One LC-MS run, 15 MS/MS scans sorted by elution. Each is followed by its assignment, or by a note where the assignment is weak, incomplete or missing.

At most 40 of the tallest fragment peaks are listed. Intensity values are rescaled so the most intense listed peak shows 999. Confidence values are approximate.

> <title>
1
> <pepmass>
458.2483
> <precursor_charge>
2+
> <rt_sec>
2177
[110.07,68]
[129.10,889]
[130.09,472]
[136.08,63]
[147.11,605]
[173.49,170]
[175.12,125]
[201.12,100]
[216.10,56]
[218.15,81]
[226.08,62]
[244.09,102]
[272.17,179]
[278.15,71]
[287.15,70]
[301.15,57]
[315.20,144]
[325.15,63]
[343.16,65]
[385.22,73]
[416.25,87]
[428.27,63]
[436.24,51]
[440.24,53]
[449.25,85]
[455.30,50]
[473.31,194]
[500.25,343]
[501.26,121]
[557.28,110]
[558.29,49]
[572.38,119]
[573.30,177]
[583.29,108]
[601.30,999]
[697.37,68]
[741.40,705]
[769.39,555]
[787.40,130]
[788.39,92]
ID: (fo)-SIRDTPAK, fair, 70%; or S(fo)IRDTPAK, speculative, 5%
The site of the modification is ambiguous.
Interpreted peaks (top candidate): y1-H2O at 129.10, y1-NH3 at 130.09, y1 at 147.11, a2 at 201.12, y2 at 218.15, b5²⁺ at 301.15, y3 at 315.20, b3 at 385.22, y4 at 416.25, parent-H2O²⁺ at 449.25, b4 at 500.25, a5 at 573.30, b5-H2O at 583.29, b5 at 601.30, a7 at 741.40, b7 at 769.39

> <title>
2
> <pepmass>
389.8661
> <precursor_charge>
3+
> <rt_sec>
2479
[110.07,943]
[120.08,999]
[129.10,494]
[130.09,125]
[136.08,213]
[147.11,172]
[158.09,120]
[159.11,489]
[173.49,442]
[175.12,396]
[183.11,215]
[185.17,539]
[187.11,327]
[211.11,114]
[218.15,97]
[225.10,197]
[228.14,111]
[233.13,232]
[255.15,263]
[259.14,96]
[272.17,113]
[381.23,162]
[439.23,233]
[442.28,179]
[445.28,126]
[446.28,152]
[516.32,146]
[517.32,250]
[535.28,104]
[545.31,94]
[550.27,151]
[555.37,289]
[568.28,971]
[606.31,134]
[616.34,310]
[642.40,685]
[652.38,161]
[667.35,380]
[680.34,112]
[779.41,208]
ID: LNPYAK(cm)TM(ox)R, speculative, 35%
Interpreted peaks: imm. Y at 136.08, y1-NH3 at 158.09, y1 at 175.12, b2-NH3 at 211.11, b2 at 228.14, y5-CH4SO at 616.34, y5 at 680.34, y6-CH4SO at 779.41

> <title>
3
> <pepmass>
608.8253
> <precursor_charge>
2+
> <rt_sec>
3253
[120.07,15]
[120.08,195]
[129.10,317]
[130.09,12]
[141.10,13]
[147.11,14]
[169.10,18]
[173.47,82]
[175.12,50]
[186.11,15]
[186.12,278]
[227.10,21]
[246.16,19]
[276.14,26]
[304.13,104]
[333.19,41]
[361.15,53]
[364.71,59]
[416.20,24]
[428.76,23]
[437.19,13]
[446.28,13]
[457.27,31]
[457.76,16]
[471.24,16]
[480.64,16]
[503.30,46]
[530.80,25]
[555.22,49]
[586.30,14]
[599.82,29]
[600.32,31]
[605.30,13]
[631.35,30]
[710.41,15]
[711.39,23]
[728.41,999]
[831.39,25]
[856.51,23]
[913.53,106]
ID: (fo)-GAFGKPQGTVAR, good, 90%
Calculated mass: 1215.6360 Da; Precursor error: +0.0 ppm; Intensity explained: 77%; Backbone bonds with an ion: 9 of 11; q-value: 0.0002
Interpreted peaks: imm. F at 120.08, y1 at 175.12, internal-GK at 186.12, y2 at 246.16, a3 at 276.14, b3 at 304.13, internal-FGK at 333.19, b4 at 361.15, y7²⁺ at 364.71, y8²⁺ at 428.76, y4 at 446.28, y9²⁺ at 457.27, b5-H2O at 471.24, y5 at 503.30, y10²⁺ at 530.80, b6 at 586.30, parent-H2O²⁺ at 599.82, parent-NH3²⁺ at 600.32, y6 at 631.35, y7-NH3 at 711.39, y7 at 728.41, y8 at 856.51, y9 at 913.53

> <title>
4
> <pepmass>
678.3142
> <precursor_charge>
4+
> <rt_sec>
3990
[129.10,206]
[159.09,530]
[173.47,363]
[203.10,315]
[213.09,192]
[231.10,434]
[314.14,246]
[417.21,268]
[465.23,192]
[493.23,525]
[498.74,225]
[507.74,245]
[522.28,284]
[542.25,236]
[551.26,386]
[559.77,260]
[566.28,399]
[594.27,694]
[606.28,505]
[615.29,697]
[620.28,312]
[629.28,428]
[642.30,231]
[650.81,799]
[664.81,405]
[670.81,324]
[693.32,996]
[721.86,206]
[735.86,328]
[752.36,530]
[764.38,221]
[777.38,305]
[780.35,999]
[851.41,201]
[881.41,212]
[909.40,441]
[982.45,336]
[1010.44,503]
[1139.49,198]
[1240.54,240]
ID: RVEHNQSYSQAGITETEWTSGSS(fo)K, speculative, 25%; or RVEHNQSYSQAGITETEWTS(fo)GSSK, speculative, 25%; or RVEHNQSYSQAGITETEWTSGS(fo)SK, speculative, 25%; or RVEHNQSYSQAGITETEWT(fo)SGSSK, speculative, 5%
The site of the modification is ambiguous.
Interpreted peaks (top candidate): y1-H2O at 129.10, imm. W at 159.09, internal-TE-CO at 203.10, internal-TE-H2O at 213.09, internal-TE at 231.10, b7-H2O²⁺ at 417.21, y5 at 493.23, b8-H2O²⁺ at 498.74, b8²⁺ at 507.74, b4 at 522.28, b9-H2O²⁺ at 542.25, b9²⁺ at 551.26, y6 at 594.27, b10-H2O²⁺ at 606.28, b10²⁺ at 615.29, b11-NH3²⁺ at 642.30, b11²⁺ at 650.81, b12-NH3²⁺ at 670.81, b13²⁺ at 735.86, b6 at 764.38, b14-H2O²⁺ at 777.38, y7 at 780.35, b7 at 851.41, y8 at 909.40, y9 at 1010.44, y10 at 1139.49, y11 at 1240.54

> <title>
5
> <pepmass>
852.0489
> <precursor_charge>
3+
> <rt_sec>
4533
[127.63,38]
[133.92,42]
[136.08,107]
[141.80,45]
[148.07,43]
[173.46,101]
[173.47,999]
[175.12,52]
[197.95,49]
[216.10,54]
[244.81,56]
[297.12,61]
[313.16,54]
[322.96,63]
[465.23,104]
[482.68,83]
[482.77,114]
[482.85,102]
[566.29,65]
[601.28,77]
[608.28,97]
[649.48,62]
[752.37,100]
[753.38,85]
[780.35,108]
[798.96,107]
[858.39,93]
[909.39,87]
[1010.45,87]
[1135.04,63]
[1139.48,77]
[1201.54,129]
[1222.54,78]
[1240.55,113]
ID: VEHNQSYSQAGITET(fo)EWTSGSSK, speculative, 30%
Interpreted peaks: imm. Y at 136.08, y5 at 465.23, y6 at 566.29, b11²⁺ at 601.28, b5 at 608.28, y7 at 752.37, b7 at 858.39, y9 at 1010.45, y10 at 1139.48, b11 at 1201.54, y11-H2O at 1222.54, y11 at 1240.55

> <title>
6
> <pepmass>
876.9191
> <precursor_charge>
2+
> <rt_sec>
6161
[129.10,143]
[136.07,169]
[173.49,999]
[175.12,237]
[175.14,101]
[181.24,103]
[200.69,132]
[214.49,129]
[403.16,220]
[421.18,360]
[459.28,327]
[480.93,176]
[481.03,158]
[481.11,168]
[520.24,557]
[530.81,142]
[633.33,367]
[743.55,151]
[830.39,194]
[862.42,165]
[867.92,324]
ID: (fo)-YTQVLWSGSEDQRR, tentative, 40%
Interpreted peaks: imm. Y at 136.07, y1 at 175.12, b3-H2O at 403.16, b3 at 421.18, y3 at 459.28, b4 at 520.24, b5 at 633.33, y7-NH3 at 830.39, parent-H2O²⁺ at 867.92

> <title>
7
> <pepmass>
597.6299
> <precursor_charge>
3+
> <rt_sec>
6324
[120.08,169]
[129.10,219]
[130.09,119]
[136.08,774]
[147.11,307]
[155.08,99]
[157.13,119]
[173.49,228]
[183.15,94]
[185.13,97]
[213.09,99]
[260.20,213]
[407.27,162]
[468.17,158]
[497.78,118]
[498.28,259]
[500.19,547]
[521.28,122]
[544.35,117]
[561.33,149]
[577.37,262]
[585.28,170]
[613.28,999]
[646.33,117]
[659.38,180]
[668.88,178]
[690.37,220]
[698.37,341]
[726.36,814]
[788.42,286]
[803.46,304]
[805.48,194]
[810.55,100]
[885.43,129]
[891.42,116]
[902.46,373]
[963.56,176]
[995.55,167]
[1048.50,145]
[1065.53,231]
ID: (fo)-RGPC(cm)IIYNEDNGIIK, good, 85%
Calculated mass: 1789.8669 Da; Precursor error: +0.6 ppm; Intensity explained: 63%; Backbone bonds with an ion: 9 of 14; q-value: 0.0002
Interpreted peaks: y1-H2O at 129.10, y1-NH3 at 130.09, imm. Y at 136.08, y1 at 147.11, internal-GP at 155.08, y2 at 260.20, b4 at 500.19, y5 at 544.35, a5 at 585.28, b5 at 613.28, y6 at 659.38, a6 at 698.37, b6 at 726.36, y7 at 788.42, y8-NH3 at 885.43, y8 at 902.46, y9-NH3 at 1048.50, y9 at 1065.53

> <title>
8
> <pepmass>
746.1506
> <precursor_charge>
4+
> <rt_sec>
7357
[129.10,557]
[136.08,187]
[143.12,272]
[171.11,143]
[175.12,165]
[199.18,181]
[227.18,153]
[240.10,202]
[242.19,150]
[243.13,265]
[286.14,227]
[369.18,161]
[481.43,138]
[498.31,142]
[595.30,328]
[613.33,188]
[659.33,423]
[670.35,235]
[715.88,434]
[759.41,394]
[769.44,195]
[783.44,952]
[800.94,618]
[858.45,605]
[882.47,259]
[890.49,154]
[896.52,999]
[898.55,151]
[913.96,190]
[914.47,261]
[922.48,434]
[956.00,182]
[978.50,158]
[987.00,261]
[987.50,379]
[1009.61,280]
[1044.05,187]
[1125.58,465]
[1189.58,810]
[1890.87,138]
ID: GIDKQGALLLEQDGIIKPWM(ox)GGEIS(fo)LR, fair, 75%; or GIDKQGALLLEQDGIIKPW(ox)MGGEIS(fo)LR, speculative, 5%
The site of the modification is ambiguous.
Interpreted peaks (top candidate): a2 at 143.12, b2 at 171.11, y1 at 175.12, internal-LL-CO at 199.18, internal-LL at 227.18, internal-IK at 242.19, internal-LE at 243.13, b3 at 286.14, y4-H2O at 498.31, y10²⁺ at 595.30, y11²⁺ at 659.33, b7 at 670.35, y12²⁺ at 715.88, y7 at 759.41, b8 at 783.44, y14²⁺ at 800.94, y15²⁺ at 858.45, b9 at 896.52, y16-NH3²⁺ at 913.96, y16²⁺ at 922.48, y17-NH3²⁺ at 978.50, y17²⁺ at 987.00, y17²⁺ isotope at 987.50, b10 at 1009.61, y10-CH4SO at 1125.58, y10 at 1189.58

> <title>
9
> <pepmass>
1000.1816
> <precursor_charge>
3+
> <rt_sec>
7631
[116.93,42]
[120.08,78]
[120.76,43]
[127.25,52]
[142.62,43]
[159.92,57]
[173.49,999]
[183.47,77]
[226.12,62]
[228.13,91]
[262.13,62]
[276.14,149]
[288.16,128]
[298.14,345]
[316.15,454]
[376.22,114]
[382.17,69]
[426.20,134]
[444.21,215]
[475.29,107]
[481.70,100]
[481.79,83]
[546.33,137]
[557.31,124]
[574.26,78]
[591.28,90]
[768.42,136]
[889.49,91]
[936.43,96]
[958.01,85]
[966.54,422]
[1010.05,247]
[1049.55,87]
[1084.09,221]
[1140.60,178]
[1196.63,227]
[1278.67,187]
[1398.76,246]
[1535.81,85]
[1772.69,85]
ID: (fo)-TSVQFQNFSPTVVHPGDLQTQLAVQTK, speculative, 30%; or TS(fo)VQFQNFSPTVVHPGDLQTQLAVQTK, speculative, 5%
The site of the modification is ambiguous.
Interpreted peaks (top candidate): imm. F at 120.08, internal-VQ at 228.13, internal-QF at 276.14, a3 at 288.16, b3-H2O at 298.14, b3 at 316.15, y3 at 376.22, b4-H2O at 426.20, b4 at 444.21, y4 at 475.29, y5 at 546.33, b5-NH3 at 574.26, b5 at 591.28, y14²⁺ at 768.42, y18-NH3²⁺ at 958.01, y18²⁺ at 966.54, y19²⁺ at 1010.05, y21²⁺ at 1140.60, y13 at 1398.76, y14 at 1535.81

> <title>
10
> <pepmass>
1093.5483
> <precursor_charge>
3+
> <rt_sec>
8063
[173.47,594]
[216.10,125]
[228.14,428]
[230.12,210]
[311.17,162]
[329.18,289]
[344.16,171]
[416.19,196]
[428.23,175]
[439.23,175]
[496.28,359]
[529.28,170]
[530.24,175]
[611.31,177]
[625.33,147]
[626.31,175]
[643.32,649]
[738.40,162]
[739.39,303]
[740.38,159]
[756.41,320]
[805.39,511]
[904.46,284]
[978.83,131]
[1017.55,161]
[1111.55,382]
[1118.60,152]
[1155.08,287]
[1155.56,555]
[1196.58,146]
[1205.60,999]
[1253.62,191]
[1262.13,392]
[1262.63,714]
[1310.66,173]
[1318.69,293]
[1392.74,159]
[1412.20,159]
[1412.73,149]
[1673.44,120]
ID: INTQWLLTSGTTEANAWK(cm)STLVGHDTFTK, speculative, 35%
Interpreted peaks: b2 at 228.14, internal-TQ at 230.12, b3-H2O at 311.17, b3 at 329.18, internal-NTQ at 344.16, internal-TQW at 416.19, internal-QWL at 428.23, b4-H2O at 439.23, y4 at 496.28, internal-TQWL at 529.28, internal-NTQW at 530.24, y5 at 611.31, b5-H2O at 625.33, b5-NH3 at 626.31, b5 at 643.32, b6-H2O at 738.40, b6-NH3 at 739.39, b6 at 756.41, y7 at 805.39, y8 at 904.46, y9 at 1017.55, y20²⁺ at 1111.55, y10 at 1118.60, y21²⁺ at 1155.08, y22-H2O²⁺ at 1196.58, y11 at 1205.60, y23-NH3²⁺ at 1253.62, y23²⁺ at 1262.13, y23²⁺ isotope at 1262.63, y24²⁺ at 1318.69

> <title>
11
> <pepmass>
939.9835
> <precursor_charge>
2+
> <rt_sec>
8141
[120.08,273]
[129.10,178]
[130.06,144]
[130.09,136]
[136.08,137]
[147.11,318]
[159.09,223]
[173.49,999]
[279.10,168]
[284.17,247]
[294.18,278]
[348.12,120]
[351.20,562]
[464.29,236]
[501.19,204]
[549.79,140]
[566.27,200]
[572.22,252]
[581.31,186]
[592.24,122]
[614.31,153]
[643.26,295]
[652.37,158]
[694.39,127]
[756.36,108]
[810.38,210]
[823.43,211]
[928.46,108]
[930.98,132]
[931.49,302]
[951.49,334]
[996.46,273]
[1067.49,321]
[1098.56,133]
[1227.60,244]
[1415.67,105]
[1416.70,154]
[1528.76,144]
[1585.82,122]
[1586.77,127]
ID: (fo)-VRPAELEQFESTIGFK, tentative, 55%
Interpreted peaks: imm. F at 120.08, y1-H2O at 129.10, y1-NH3 at 130.09, y1 at 147.11, b2 at 284.17, y2 at 294.18, y3 at 351.20, y4 at 464.29, b9²⁺ at 549.79, b5 at 581.31, b10²⁺ at 614.31, y6 at 652.37, b6 at 694.39, b7 at 823.43, parent-H2O²⁺ at 930.98, parent-NH3²⁺ at 931.49, b8 at 951.49, b9 at 1098.56, b10 at 1227.60, b12 at 1415.67, b13 at 1528.76

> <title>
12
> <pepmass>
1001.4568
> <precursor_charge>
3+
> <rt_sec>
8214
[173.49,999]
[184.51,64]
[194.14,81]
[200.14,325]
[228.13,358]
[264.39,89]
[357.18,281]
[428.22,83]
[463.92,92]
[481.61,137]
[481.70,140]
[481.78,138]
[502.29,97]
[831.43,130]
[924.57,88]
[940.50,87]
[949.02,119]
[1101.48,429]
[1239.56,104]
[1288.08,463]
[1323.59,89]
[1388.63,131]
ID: NLEAPYIPDVSSPSDTSNFDVDDDVLR and a sodium ion in place of a proton (+21.982 Da), position not fixed by the fragments, tentative, 40%
Interpreted peaks: y3²⁺ at 194.14, a2 at 200.14, b2 at 228.13, b3 at 357.18, b4 at 428.22, y4 at 502.29, y7 at 831.43, y20²⁺ at 1101.48, y22²⁺ at 1239.56, y23²⁺ at 1288.08, y24²⁺ at 1323.59, b13-NH3 at 1388.63

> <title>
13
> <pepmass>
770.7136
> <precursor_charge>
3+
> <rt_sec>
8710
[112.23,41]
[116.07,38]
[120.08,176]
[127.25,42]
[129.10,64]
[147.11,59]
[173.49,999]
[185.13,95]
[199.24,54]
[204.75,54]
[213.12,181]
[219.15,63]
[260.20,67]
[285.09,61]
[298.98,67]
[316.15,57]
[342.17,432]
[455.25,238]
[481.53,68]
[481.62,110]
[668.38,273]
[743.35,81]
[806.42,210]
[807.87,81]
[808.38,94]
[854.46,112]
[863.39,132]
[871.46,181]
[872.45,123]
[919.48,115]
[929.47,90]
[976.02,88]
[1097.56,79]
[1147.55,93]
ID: (fo)-AIELLQEFSDQHPENAAEIK, tentative, 40%
Interpreted peaks: imm. F at 120.08, y1-H2O at 129.10, y1 at 147.11, a2 at 185.13, b2 at 213.12, y2 at 260.20, b3 at 342.17, b4 at 455.25, y13²⁺ at 743.35, y14²⁺ at 807.87, y15-NH3²⁺ at 863.39, y8 at 871.46, y19-NH3²⁺ at 1097.56

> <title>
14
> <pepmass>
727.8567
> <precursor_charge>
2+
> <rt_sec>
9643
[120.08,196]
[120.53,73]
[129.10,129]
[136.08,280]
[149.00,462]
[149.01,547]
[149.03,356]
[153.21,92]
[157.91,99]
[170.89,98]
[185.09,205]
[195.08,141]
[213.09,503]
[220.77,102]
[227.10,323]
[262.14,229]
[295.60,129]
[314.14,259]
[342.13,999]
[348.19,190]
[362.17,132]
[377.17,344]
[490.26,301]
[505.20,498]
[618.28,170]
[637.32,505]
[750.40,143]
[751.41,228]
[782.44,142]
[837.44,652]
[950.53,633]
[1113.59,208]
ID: (fo)-SPEYLSLFIDDK, good, 90%
Calculated mass: 1453.6977 Da; Precursor error: +0.8 ppm; Intensity explained: 74%; Backbone bonds with an ion: 9 of 11; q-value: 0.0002
Interpreted peaks: imm. F at 120.08, y1-H2O at 129.10, imm. Y at 136.08, a2 at 185.09, b2-H2O at 195.08, b2 at 213.09, internal-PE at 227.10, y2 at 262.14, a3 at 314.14, b3 at 342.13, internal-SLF at 348.19, y3 at 377.17, y4 at 490.26, b4 at 505.20, b5 at 618.28, y5 at 637.32, y6 at 750.40, y7 at 837.44, y8 at 950.53, y9 at 1113.59

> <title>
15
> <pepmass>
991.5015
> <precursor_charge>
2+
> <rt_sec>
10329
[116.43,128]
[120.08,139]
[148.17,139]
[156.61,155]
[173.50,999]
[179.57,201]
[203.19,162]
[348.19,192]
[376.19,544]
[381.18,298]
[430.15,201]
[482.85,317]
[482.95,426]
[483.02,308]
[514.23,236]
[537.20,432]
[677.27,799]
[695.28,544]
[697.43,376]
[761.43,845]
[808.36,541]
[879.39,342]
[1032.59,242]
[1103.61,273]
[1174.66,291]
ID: (fo)-YAIC(cm)SALAASALPALVM(ox)SK, tentative, 40%
Interpreted peaks: a3 at 348.19, b3 at 376.19, y3 at 381.18, b4 at 537.20, b6-H2O at 677.27, b6 at 695.28, y7-CH4SO at 697.43, y7 at 761.43, b7 at 808.36, b8 at 879.39, y10 at 1032.59, y11 at 1103.61, y12 at 1174.66

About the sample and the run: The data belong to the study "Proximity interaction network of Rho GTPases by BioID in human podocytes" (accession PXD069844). The sample was prepared from Homo sapiens. The sample: material: immortalized podocytes, streptavidin pulldown; treatment: BioID bait Cdc42; genotype: wild type. The digestion used trypsin. The spectra were recorded on Orbitrap Fusion.